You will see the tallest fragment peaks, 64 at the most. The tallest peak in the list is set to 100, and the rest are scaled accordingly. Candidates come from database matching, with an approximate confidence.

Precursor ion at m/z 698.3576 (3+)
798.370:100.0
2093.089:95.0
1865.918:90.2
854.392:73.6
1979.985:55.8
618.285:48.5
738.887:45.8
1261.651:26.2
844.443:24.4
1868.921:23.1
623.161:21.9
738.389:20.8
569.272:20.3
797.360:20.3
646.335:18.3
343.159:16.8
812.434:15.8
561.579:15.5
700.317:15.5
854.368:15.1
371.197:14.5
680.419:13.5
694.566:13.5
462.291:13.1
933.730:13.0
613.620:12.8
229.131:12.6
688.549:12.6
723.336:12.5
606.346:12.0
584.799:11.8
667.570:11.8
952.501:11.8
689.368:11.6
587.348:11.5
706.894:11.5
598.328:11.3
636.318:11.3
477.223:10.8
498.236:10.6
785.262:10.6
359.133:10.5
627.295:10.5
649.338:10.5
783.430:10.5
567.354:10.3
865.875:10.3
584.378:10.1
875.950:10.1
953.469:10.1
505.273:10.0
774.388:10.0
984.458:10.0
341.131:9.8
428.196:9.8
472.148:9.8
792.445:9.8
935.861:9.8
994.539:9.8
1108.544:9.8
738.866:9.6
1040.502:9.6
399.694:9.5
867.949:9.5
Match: LNDQFPKPLSVGPMAGFM(+15.99)K
Estimated confidence: secure
Chemical formula: C95H149N23O26S2
Share of listed intensity explained: 35%
Backbone bonds with an ion: 11 of 18
Cleavage: one end was not made by the enzyme
Order taken from the database: Q4-F5, P6-L9, G16-K19
Peak assignments:
1865.918	y17
854.392	y8
1979.985	y18
618.285	b5
738.389	y14++
569.272	y5
797.360	y7
343.159	b3
700.317	y6
636.318	y6-CH4SO
477.223	y9++
498.236	y4
875.950	y16++
953.469	y9
505.273	y5-CH4SO
1040.502	y10

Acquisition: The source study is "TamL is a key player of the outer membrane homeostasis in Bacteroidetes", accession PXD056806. organism=Flavobacterium johnsoniae. Conditions of this sample: medium: CYE medium. Cleavage enzyme: trypsin. Data were collected on timsTOF Pro.